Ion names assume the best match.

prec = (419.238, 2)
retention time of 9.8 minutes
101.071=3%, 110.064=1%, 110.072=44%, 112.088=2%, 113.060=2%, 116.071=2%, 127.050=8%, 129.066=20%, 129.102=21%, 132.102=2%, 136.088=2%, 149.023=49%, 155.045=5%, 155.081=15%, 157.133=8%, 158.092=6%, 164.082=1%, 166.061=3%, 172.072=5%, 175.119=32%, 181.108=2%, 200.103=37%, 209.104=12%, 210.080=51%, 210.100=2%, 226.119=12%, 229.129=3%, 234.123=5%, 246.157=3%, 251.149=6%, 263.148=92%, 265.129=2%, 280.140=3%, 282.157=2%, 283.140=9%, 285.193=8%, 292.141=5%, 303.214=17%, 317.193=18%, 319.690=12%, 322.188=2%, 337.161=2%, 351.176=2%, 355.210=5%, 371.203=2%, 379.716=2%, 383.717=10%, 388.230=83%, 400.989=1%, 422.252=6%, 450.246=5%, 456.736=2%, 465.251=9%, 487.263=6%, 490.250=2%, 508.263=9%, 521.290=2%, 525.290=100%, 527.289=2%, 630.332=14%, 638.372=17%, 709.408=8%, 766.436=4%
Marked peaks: 525.290 is y5; 263.148 is y5²⁺; 388.230 is y4; 110.072 is imm. H; 200.103 is b3; 175.119 is y1; 129.066 is b2; 317.193 is y3; 638.372 is y6; 319.690 is y6²⁺; 209.104 is internal HA; 383.717 is y8²⁺; 508.263 is y5-NH3; 709.408 is y7; 158.092 is y1-NH3; 422.252 is a5; 251.149 is internal IH; 355.210 is y7²⁺; 450.246 is b5; 766.436 is y8; 101.071 is a2; 246.157 is y2; 280.140 is internal HAA; 229.129 is y2-NH3; 521.290 is b6; 351.176 is internal HAAA; 371.203 is y4-NH3; 322.188 is internal AIH; 181.108 is internal HA-CO; 112.088 is imm. R-NH3
Candidates, best first:
#1 AGAIHAAAR [99%]
Mods: none
Bonds covered: 8 of 8
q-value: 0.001
Precursor neutral mass: 836.461 Da
Residues whose order the peaks leave open: none

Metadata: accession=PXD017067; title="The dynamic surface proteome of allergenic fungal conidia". The study profiles surface-exposed and secreted proteins of allergenic fungal conidia by trypsin shaving, comparing the Aspergillus fumigatus surface proteome across growth temperatures and germination stages, and extends the comparison to Alternaria alternata, Penicillium rubens and Cladosporium herbarum. enzyme=trypsin. The measurements were made on Q Exactive.